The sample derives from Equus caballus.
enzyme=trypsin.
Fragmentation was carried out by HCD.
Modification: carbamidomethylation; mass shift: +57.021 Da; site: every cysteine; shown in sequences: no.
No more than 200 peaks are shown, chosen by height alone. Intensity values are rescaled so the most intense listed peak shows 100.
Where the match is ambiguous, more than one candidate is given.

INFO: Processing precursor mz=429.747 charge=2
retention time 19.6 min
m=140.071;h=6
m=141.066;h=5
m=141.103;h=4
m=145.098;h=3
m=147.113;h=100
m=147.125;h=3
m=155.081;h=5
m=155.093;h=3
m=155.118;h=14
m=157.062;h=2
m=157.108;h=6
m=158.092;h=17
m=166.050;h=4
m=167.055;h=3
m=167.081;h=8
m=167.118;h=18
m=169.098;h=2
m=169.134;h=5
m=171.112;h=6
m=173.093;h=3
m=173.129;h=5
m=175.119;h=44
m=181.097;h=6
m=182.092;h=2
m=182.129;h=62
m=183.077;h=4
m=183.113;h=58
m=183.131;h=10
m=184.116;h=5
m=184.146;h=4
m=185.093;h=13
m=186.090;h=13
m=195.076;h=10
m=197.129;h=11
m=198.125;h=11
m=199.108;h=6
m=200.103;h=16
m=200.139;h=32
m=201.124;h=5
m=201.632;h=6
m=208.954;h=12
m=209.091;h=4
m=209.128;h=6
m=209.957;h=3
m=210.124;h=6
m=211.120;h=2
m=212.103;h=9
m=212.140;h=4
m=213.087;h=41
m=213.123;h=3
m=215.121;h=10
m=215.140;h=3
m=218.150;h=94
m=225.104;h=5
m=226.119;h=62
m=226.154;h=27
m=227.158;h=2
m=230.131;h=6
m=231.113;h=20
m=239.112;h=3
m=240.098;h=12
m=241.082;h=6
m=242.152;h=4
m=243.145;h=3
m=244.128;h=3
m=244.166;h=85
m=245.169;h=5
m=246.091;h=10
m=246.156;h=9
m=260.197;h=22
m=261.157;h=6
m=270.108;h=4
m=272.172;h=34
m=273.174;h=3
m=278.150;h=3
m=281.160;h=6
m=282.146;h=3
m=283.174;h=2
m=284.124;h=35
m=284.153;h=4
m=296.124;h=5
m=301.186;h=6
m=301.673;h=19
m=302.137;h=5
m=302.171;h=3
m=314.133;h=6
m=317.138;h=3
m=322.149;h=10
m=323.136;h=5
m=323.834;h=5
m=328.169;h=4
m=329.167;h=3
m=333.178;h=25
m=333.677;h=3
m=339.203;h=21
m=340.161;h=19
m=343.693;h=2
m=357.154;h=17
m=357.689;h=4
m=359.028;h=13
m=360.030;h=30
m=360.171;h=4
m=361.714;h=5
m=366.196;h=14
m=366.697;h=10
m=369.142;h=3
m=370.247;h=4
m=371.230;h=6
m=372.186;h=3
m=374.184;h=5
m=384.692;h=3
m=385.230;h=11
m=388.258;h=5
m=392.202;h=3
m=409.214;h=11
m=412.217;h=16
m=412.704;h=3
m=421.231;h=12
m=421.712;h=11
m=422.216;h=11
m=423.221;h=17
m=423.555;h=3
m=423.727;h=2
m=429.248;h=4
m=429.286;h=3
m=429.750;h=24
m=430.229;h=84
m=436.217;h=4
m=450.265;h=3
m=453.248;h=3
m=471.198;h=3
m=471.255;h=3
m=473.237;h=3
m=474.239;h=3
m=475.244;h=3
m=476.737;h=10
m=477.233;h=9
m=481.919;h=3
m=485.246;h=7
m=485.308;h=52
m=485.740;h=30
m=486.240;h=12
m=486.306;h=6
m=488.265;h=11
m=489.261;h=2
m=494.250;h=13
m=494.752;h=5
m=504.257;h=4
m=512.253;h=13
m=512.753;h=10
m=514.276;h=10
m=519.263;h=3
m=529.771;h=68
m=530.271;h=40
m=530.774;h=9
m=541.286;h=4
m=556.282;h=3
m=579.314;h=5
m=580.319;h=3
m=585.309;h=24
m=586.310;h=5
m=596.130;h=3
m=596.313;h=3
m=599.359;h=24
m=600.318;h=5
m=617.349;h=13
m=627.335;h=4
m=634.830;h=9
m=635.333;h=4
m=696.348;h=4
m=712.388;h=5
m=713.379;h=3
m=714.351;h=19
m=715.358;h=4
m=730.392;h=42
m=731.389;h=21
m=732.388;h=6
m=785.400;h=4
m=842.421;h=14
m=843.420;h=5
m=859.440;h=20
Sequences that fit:
1. KMNPQLK 99%
Mods: none | Chemical formula: C37H67N11O10S | Explained intensity: 16% | Backbone bonds with an ion: 6 of 6 | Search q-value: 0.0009 | Stretches of unproven order: none
Marked peaks: 147.113 [y1]; 260.197 [y2]; 388.258 [y3]; 485.308 [y4]; 599.359 [y5]; 730.392 [y6]; 374.184 [b3]; 712.388 [b6]; 370.247 [y3-H2O]; 371.230 [y3-NH3]; 713.379 [y6-NH3]; 357.154 [b3-NH3]; 421.231 [p-NH3^2+]; 429.750 [p^2+]; 731.389 [y6 isotope]; 732.388 [y6 2nd isotope]